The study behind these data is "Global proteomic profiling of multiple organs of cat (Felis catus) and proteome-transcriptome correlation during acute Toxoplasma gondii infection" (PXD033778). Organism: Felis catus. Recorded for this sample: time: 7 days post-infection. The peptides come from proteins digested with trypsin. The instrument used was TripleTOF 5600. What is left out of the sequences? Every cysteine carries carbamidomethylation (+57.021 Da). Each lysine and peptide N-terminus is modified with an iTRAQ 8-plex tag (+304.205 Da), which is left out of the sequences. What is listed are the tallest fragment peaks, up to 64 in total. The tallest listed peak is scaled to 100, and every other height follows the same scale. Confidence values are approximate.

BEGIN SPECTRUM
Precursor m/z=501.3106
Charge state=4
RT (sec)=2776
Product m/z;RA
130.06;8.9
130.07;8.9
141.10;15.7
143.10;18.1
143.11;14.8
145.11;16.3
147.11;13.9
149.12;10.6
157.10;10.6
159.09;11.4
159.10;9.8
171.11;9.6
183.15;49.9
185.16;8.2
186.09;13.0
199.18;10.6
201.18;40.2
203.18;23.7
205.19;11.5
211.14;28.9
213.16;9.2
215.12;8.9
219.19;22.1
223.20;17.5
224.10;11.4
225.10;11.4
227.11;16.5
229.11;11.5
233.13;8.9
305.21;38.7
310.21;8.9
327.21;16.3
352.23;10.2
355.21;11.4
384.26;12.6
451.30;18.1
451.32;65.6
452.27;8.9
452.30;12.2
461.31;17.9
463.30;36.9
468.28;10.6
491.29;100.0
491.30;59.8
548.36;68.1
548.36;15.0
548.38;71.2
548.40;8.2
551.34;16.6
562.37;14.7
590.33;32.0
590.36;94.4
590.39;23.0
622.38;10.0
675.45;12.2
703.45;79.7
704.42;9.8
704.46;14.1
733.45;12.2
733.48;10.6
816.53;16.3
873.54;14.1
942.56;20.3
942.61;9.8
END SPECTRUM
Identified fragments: 451.32 y1 +K, 548.38 y2 +P, 733.45 y4 +GQ, 491.29 b1 +W, 590.36 b2 +V, 703.45 b3 +L, 816.53 b4 +I, 873.54 b5 +G, 942.56 b6-H2O, 463.30 a1, 562.37 a2, 675.45 a3, 305.21 tag ion
Candidate: WVLIGSPLVGQPK (confidence 99%)
Formula: C81[13C]14H156N22[15N]2O22
Explained intensity: 40%
Source protein: VWFA domain-containing protein (ITGA1, A0ABI7XSL0)
Organism: Felis catus
Order not shown by the fragments: S6-V9, G10-Q11